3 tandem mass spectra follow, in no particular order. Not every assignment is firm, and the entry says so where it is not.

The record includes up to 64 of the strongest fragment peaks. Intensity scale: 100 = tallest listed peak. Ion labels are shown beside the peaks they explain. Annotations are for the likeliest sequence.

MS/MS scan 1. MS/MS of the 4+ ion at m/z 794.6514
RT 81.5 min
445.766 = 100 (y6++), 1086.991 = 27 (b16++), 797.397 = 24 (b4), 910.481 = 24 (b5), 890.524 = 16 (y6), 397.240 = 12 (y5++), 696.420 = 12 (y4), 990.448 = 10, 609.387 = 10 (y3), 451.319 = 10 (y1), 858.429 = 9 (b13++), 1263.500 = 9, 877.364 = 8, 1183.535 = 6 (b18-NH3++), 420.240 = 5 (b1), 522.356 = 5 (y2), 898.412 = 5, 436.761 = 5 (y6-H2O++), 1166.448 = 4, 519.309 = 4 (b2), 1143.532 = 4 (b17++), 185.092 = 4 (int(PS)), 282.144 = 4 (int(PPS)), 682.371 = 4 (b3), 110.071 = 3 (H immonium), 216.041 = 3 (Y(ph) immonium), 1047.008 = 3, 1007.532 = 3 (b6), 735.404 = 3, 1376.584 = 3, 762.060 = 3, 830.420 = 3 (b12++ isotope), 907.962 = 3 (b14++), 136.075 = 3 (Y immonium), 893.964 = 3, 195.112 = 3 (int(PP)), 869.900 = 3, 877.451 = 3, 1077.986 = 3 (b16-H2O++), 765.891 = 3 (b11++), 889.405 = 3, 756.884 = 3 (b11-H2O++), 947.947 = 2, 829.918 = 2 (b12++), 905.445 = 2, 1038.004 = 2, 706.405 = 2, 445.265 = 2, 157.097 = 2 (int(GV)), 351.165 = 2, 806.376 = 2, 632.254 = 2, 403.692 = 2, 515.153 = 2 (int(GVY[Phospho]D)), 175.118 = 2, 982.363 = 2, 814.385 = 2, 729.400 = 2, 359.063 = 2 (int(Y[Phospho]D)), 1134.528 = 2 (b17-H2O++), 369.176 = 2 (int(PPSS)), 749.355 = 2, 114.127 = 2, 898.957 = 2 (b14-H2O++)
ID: [TMTpro]-DVYDIPPSHTTQGVY[Phospho]DIPPSSAK[TMTpro]
Confidence in the match: 0.30
Other candidates: [TMTpro]-DVYDIPPSHT[Phospho]TQGVYDIPPSSAK[TMTpro] 0.25; [TMTpro]-DVYDIPPS[Phospho]HTTQGVYDIPPSSAK[TMTpro] 0.25; [TMTpro]-DVYDIPPSHTT[Phospho]QGVYDIPPSSAK[TMTpro] 0.20
Positional isomers that this scan does not fully resolve.

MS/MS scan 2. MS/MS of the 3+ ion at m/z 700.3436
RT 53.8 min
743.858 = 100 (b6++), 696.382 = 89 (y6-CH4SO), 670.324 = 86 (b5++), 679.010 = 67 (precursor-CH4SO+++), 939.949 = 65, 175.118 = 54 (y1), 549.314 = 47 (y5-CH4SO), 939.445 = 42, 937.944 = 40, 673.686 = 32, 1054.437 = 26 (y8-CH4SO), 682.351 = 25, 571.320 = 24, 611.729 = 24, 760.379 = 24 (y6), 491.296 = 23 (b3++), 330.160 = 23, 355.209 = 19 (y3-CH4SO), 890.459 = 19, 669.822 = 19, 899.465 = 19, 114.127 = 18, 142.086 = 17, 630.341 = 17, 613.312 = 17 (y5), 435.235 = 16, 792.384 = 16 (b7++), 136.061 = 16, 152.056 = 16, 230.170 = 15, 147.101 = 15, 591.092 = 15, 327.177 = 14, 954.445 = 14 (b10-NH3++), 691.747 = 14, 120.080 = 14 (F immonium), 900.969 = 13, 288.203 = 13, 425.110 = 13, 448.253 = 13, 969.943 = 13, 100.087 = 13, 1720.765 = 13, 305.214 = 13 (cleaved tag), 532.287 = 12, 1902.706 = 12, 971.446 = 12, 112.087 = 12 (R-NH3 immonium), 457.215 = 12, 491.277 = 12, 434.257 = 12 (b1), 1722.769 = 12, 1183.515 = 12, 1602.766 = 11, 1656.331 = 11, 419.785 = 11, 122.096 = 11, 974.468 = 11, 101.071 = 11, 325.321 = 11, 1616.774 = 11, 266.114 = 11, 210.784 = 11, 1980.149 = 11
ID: [TMTpro]-EK[TMTpro]DY[Phospho]DFPPPM[Oxidation]R
Confidence in the match: 0.99

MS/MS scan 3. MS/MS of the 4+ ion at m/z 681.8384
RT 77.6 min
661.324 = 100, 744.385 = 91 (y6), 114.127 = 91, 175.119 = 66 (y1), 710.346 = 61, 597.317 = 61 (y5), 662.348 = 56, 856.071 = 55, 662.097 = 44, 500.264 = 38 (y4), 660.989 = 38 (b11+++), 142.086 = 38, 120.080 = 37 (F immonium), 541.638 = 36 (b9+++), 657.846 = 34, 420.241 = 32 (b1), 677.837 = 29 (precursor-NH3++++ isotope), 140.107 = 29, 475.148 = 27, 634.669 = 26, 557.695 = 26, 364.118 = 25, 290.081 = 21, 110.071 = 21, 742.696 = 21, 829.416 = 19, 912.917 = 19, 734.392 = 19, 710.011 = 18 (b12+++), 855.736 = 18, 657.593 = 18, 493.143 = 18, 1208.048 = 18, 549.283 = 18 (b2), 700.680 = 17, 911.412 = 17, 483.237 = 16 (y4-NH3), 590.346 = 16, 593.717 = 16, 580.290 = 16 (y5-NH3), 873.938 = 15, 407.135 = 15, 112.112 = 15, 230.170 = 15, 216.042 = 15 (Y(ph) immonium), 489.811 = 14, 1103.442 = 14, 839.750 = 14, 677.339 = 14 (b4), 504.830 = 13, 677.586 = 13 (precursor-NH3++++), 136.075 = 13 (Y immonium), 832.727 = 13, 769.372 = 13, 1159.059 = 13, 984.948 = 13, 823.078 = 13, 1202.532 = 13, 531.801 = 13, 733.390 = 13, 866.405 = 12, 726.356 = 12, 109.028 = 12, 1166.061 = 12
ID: [TMTpro]-DEAGLREK[TMTpro]DY[Phospho]DFPPPMR
Confidence in the match: 0.99

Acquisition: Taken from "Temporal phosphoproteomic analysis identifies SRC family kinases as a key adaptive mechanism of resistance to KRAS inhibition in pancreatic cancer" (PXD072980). Organism(s): Homo sapiens. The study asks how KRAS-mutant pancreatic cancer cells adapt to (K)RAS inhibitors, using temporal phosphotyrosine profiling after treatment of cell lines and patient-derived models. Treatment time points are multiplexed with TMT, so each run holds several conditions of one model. Digest: trypsin. The fragmentation method was HCD, and the measurements were made on Orbitrap Exploris 480.